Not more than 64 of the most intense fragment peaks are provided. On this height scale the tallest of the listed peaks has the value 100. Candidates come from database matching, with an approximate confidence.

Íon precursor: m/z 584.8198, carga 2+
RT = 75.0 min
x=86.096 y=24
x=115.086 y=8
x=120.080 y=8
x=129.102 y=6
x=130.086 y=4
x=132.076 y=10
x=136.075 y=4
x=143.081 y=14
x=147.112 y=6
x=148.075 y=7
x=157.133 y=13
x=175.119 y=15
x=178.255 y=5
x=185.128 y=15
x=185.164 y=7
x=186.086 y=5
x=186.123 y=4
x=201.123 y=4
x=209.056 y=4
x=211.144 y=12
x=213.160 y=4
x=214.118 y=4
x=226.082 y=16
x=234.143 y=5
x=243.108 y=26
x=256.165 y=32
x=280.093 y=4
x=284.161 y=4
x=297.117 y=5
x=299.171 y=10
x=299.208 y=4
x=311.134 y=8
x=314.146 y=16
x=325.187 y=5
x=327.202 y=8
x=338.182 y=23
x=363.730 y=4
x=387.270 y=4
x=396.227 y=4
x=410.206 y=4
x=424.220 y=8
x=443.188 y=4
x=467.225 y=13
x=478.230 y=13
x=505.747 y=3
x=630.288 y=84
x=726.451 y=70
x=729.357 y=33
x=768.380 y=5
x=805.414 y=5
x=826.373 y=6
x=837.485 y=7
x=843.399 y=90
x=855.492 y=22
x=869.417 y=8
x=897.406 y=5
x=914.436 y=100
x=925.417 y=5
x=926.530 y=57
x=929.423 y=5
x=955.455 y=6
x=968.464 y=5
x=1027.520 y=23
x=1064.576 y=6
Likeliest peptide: NQAEPLEVIR (confidence 0.99)
PTMs: none; Mass error: +0.2 ppm; Precursor neutral mass: 1167.625 Da; Stretches of unproven order: N1-Q2, P5-E7, V8-I9
Matched peaks:
726.451  y6
926.530  y8
243.108  b2
86.096  imm L/I
855.492  y7
226.082  b2-NH3
314.146  b3
175.119  y1
837.485  y7-H2O
297.117  b3-NH3
387.270  y3
443.188  b4
363.730  y6^2

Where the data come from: Proteins were cut into peptides with trypsin. Acquired with HCD fragmentation.